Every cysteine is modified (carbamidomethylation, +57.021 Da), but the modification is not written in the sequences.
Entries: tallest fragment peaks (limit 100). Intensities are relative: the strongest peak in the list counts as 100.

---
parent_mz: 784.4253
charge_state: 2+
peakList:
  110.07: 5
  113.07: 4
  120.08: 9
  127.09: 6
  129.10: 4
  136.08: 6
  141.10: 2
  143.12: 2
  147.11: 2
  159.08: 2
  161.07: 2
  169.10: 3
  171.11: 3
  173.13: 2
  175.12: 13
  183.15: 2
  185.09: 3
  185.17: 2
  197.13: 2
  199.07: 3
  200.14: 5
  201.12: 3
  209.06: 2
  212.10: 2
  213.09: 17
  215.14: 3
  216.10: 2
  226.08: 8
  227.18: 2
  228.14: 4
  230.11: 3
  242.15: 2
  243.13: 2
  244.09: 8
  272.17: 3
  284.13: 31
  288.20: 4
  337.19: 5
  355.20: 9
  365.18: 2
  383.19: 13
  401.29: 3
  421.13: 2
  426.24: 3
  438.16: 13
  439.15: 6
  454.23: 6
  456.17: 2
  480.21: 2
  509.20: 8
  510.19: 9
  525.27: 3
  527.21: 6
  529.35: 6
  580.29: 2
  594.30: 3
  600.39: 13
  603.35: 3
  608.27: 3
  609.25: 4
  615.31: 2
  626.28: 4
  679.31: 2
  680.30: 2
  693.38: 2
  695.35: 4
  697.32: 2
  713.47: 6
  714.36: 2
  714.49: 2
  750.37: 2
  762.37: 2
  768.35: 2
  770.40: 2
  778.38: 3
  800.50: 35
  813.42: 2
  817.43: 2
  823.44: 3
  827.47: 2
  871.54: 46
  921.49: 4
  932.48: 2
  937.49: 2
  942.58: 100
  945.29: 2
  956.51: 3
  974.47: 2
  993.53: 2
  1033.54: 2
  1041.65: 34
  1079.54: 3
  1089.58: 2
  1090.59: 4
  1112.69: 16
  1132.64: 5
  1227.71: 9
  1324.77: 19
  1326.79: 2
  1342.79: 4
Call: ENPDAVAASLAQILR 99%
Share of listed intensity explained: 73% | Backbone bonds with an ion: 13 of 14 | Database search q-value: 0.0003 | Source protein: 2-succinyl-6-hydroxy-2,4-cyclohexadiene-1-carboxylate synthase (menH, A0A7H8UF07) | Organism: Enterobacter cloacae | Precursor neutral mass: 1566.836 Da
Marked peaks: [(143.12, "int. AV-CO"), (159.08, "int. AS"), (171.11, "int. AV"), (173.13, "int. SL-CO"), (175.12, "y1"), (185.09, "int. PD-CO"), (201.12, "int. SL"), (212.10, "int. NP"), (213.09, "int. PD"), (216.10, "a2"), (226.08, "b2-H2O"), (227.18, "int. IL"), (230.11, "int. AAS"), (242.15, "int. QI"), (244.09, "b2"), (284.13, "int. PDA"), (288.20, "y2"), (383.19, "int. PDAV"), (401.29, "y3"), (438.16, "b4-H2O"), (439.15, "b4-NH3"), (454.23, "int. PDAVA"), (456.17, "b4"), (509.20, "b5-H2O"), (510.19, "b5-NH3"), (525.27, "int. PDAVAA"), (527.21, "b5"), (529.35, "y4"), (600.39, "y5"), (608.27, "b6-H2O"), (609.25, "b6-NH3"), (626.28, "b6"), (679.31, "b7-H2O"), (680.30, "b7-NH3"), (697.32, "b7"), (713.47, "y6"), (800.50, "y7"), (871.54, "y8"), (942.58, "y9"), (1041.65, "y10"), (1112.69, "y11"), (1227.71, "y12"), (1324.77, "y13")]

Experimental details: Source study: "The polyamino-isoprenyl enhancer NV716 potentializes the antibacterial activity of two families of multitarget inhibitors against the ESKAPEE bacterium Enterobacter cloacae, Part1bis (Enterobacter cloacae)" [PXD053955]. Organism(s): Enterobacter cloacae. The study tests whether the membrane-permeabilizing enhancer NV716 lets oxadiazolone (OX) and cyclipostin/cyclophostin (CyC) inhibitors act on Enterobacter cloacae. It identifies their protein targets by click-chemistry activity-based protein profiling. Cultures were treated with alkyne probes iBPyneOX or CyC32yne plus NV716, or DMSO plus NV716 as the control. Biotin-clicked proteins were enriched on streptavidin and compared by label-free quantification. Experimental condition: strain: ATCC 23355; material: cell lysate; extract: streptavidin enrichment of click-labelled proteins. Digest: trypsin. Recorded on Q Exactive Plus. Multiply charged fragments may be listed at their singly charged m/z, since the data were charge-deconvoluted.